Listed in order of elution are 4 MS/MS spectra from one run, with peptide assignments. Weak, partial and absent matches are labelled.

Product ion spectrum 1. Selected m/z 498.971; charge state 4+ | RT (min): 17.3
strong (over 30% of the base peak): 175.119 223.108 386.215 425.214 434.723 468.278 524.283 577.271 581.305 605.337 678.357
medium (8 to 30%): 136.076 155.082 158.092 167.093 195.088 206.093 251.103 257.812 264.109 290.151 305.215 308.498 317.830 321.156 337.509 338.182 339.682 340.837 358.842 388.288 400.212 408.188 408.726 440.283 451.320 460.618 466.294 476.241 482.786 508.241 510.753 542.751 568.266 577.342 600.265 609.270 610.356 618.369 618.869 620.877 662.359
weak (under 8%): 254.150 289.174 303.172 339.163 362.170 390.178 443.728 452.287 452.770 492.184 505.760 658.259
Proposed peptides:
* [TMTpro]-YHGHS[Phospho]M[Oxidation]SDPGVSYR	leaning
* [TMTpro]-YHGHSM[Oxidation]S[Phospho]DPGVSYR	doubtful
From protein: Pyruvate dehydrogenase E1 component subunit alpha, somatic form, mitochondrial (Pdha1, P35486) | Precursor neutral mass: 1991.855 Da
Identified fragments (best match): 136.076 is Imm-Y, 155.082 is internal-PG, 158.092 is y1-NH3, 167.093 is internal-HG-CO, 175.119 is y1, 195.088 is internal-HG, 223.108 is internal-SY-CO, 251.103 is internal-SY, 254.150 is internal-PGV, 303.172 is b2^2+, 305.215 is tag ion, 321.156 is y2-NH3, 338.182 is y2, 339.682 is y6^2+, 400.212 is b4^2+, 408.188 is y3-NH3, 425.214 is y3, 434.723 is b5-H3PO4^2+, 440.283 is a1, 468.278 is b1, 508.241 is b6-H3PO4^2+, 524.283 is y4, 577.342 is a2, 581.305 is y5, 605.337 is b2, 609.270 is b8-H3PO4^2+, 658.259 is b8^2+, 662.359 is b3, 678.357 is y6

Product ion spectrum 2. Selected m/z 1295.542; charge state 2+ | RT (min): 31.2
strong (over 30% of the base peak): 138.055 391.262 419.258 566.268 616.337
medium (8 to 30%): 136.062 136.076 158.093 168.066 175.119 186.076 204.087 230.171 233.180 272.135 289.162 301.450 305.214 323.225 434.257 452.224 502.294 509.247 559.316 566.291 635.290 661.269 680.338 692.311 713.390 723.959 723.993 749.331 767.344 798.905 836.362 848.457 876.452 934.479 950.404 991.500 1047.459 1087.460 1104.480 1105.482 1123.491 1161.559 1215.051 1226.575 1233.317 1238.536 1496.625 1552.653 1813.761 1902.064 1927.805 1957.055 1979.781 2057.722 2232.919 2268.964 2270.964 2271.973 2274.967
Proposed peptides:
* [TMTpro]-NM[Oxidation]GGPYGGGNYGPGGSGGS[Phospho]GGYGGR	fairly confident
Backbone bonds with an ion: 8 of 24 | From protein: Heterogeneous nuclear ribonucleoproteins A2/B1 (Hnrnpa2b1, O88569) | Precursor neutral mass: 2589.069 Da
Identified fragments: 136.076 is Imm-Y, 158.093 is y1-NH3, 175.119 is y1, 272.135 is y3-NH3, 289.162 is y3, 305.214 is tag ion, 391.262 is a1, 419.258 is b1, 452.224 is y4, 502.294 is b2-CH4SO, 509.247 is y5, 559.316 is b3-CH4SO, 566.268 is y6, 566.291 is b2, 616.337 is b4-CH4SO, 635.290 is y7-H3PO4, 680.338 is b4, 692.311 is y8-H3PO4, 713.390 is b5-CH4SO, 749.331 is y9-H3PO4, 836.362 is y10-H3PO4, 876.452 is b6-CH4SO, 950.404 is y12-H3PO4, 1047.459 is y13-H3PO4, 1104.480 is y14-H3PO4, 1105.482 is y14-H3PO4 isotope, 1161.559 is b10-CH4SO, 1552.653 is y19-H3PO4

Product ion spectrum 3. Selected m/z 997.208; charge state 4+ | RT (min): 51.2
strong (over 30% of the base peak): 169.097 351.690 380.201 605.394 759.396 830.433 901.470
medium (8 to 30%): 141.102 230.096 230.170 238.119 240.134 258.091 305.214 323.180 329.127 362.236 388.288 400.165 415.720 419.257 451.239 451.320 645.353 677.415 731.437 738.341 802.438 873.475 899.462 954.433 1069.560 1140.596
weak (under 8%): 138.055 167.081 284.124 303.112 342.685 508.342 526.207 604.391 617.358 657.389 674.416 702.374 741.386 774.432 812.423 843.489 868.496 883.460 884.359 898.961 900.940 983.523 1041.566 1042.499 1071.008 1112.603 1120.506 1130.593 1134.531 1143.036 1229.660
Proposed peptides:
* [TMTpro]-GGPEGGAAPAAPC[Carbamidomethyl]AAGSGPADTEM[Oxidation]EEVFDHGS[Phospho]PGK[TMTpro]	confident
Backbone bonds with an ion: 12 of 34 | From protein: SWI/SNF-related matrix-associated actin-dependent regulator of chromatin subfamily A member 5 (Smarca5, Q91ZW3) | Precursor neutral mass: 3984.803 Da
Identified fragments: 141.102 is internal-AP-CO, 169.097 is internal-AP, 230.096 is internal-PC[Carbamidomethyl]-CO, 240.134 is internal-AAP, 258.091 is internal-PC[Carbamidomethyl], 284.124 is internal-GPE, 303.112 is internal-C[Carbamidomethyl]AA, 305.214 is tag ion, 329.127 is internal-APC[Carbamidomethyl], 362.236 is b1, 400.165 is internal-FDH, 419.257 is b2, 451.320 is y1, 508.342 is y2, 605.394 is y3, 617.358 is a4, 645.353 is b4, 674.416 is y4-H3PO4, 702.374 is b5, 731.437 is y5-H3PO4, 741.386 is b6-H2O, 759.396 is b6, 802.438 is a7, 812.423 is b7-H2O, 830.433 is b7, 868.496 is y6-H3PO4, 873.475 is a8, 883.460 is b8-H2O, 901.470 is b8, 983.523 is y7-H3PO4, 1041.566 is a10, 1069.560 is b10, 1112.603 is a11, 1130.593 is y8-H3PO4, 1140.596 is b11, 1229.660 is y9-H3PO4

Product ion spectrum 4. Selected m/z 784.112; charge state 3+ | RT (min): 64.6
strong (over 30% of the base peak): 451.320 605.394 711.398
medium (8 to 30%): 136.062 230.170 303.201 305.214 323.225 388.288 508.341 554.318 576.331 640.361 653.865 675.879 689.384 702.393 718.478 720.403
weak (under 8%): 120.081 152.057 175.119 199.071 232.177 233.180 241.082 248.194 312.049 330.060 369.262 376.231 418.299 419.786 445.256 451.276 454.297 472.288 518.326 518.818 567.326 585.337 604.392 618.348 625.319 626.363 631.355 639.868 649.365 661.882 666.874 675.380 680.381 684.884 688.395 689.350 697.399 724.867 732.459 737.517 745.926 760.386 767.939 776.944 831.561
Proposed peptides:
* [TMTpro]-K[TMTpro]TS[Phospho]EDQAAILPGK[TMTpro]	fairly confident
* [TMTpro]-K[TMTpro]T[Phospho]SEDQAAILPGK[TMTpro]	doubtful
Backbone bonds with an ion: 10 of 12 | From protein: Nuclear factor of activated T-cells, cytoplasmic 3 (Nfatc3, P97305) | Precursor neutral mass: 2349.314 Da
Identified fragments (best match): 303.201 is y3^2+, 305.214 is tag ion, 369.262 is b1^2+, 419.786 is b2^2+, 451.320 is y1, 454.297 is b3-H3PO4^2+, 508.341 is y2, 518.818 is b4-H3PO4^2+, 576.331 is b5-H3PO4^2+, 605.394 is y3, 625.319 is b5^2+, 640.361 is b6-H3PO4^2+, 675.879 is b7-H3PO4^2+, 689.350 is b6^2+, 711.398 is b8-H3PO4^2+, 718.478 is y4, 724.867 is b7^2+, 737.517 is b1, 760.386 is b8^2+, 767.939 is b9-H3PO4^2+, 831.561 is y5

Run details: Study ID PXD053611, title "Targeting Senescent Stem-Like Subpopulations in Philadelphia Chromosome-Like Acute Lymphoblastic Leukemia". Sample origin: Mus musculus. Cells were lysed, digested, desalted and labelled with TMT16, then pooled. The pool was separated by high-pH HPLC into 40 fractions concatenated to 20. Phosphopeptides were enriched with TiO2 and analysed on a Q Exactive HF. The sample: run type: fraction series; material: leukemia cells from xenograft; health: CRLF2-rearranged Ph-like B-cell acute lymphoblastic leukemia; treatment: ruxolitinib in vivo; extract: TiO2 phosphopeptide enrichment; mixed channels: ruxolitinib 0, 3, 7, 28, 56 days in two xenograft models; fraction: 2. The proteins were cleaved with trypsin. Mass spectrometer: Q Exactive HF. Fragmentation method: HCD.